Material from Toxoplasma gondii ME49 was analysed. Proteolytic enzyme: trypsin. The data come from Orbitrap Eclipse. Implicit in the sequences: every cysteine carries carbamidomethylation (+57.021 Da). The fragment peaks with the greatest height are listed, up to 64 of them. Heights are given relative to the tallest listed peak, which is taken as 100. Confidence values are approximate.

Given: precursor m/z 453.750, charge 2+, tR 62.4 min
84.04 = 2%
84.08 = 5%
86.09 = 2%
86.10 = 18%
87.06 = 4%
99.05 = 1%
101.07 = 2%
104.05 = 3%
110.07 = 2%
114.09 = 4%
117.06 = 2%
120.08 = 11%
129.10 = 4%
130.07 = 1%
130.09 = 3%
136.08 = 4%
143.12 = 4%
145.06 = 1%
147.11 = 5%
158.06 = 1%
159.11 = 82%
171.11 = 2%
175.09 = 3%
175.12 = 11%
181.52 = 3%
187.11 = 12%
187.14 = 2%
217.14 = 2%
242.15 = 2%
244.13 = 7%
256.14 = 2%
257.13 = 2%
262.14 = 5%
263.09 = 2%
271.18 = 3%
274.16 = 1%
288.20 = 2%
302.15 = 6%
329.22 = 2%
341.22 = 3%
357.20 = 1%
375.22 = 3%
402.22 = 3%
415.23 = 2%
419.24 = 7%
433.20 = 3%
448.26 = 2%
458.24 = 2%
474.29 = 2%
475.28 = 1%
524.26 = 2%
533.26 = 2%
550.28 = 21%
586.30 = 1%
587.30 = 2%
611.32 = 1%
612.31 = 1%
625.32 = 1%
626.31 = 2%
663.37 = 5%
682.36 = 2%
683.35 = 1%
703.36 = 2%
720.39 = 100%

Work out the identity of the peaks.
m/z 86.10: immonium L/I
m/z 104.05: immonium M
m/z 143.12: GL-CO internal
m/z 159.11: a2
m/z 171.11: GL internal
m/z 175.12: y1
m/z 187.11: b2
m/z 244.13: b3
m/z 263.09: MM internal
m/z 271.18: y2-NH3
m/z 288.20: y2
m/z 302.15: GLM internal
m/z 402.22: y3-NH3
m/z 419.24: y3
m/z 433.20: GLMM internal
m/z 533.26: y4-NH3
m/z 550.28: y4
m/z 663.37: y5
m/z 703.36: y6-NH3
m/z 720.39: y6

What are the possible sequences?
SVGLMMIR, secure, 99%

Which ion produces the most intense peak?
The annotation at m/z 720.39 is y6, which stands for the last 6 residues (GLMMIR), charge 1+.

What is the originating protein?
Sm protein B (TGME49_300280, A0A125YHJ7), residues 71 to 78.

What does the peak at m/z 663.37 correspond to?
For m/z 663.37, the assignment is y5: the last 5 residues (LMMIR), charge 1+.

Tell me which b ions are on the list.
b2 and b3.